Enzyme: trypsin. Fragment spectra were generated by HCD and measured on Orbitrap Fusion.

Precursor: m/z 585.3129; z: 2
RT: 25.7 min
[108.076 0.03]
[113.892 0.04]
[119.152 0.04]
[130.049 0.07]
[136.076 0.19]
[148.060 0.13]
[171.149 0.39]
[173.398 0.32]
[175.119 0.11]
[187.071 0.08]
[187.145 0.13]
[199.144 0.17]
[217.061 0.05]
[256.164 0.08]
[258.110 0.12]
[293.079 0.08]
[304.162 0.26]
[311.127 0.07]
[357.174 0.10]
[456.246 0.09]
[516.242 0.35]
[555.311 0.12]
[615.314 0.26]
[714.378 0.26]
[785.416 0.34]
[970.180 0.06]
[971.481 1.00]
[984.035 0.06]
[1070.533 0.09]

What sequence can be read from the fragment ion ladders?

Since the precursor at m/z 585.3129 has charge 2+, its neutral mass is 1168.611 Da.

y series | from C-terminus | start H2O + H+ (19.018):
y1 175.119: +156.101 = R
y2 304.162: +129.043 = E
y4 516.242: +212.080 = a gap consistent with D + P
y5 615.314: +99.072 = V
y6 714.378: +99.064 = V
y7 785.416: +71.038 = A
y(n) 971.481: +186.065 = a gap consistent with W, or A + D, or E + G
From the last y ion to the intact peptide (MH+): 198.14 = a gap consistent with V + V

Take a proton (1.007) as the start and read the b series from the N-terminus:
b2 199.144: +198.137 = a gap consistent with V + V
b3 256.164: +57.020 = G
b5 456.246: +200.082 = a gap consistent with A + E
b6 555.311: +99.065 = V

Joining the ladders at b 256.164 and y 785.416: 129.05 = E

These steps get as far as [gap 198.137]GEAVV[gap 212.080]ER, leaving the gaps open.

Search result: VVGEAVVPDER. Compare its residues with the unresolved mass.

VV accounts for the 198.137 gap (calc. 198.137).
PD accounts for the 212.080 gap (calc. 212.080).
Peptide mass: 1168.609 Da (calculated).

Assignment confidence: 99%
Assigned peaks: 171.149 (a2), 175.119 (y1), 187.071 (internal GE), 199.144 (b2), 256.164 (b3), 258.110 (internal GEA), 304.162 (y2), 357.174 (internal VGEA), 456.246 (b5), 516.242 (y4), 555.311 (b6), 615.314 (y5), 714.378 (y6), 785.416 (y7), 971.481 (y9)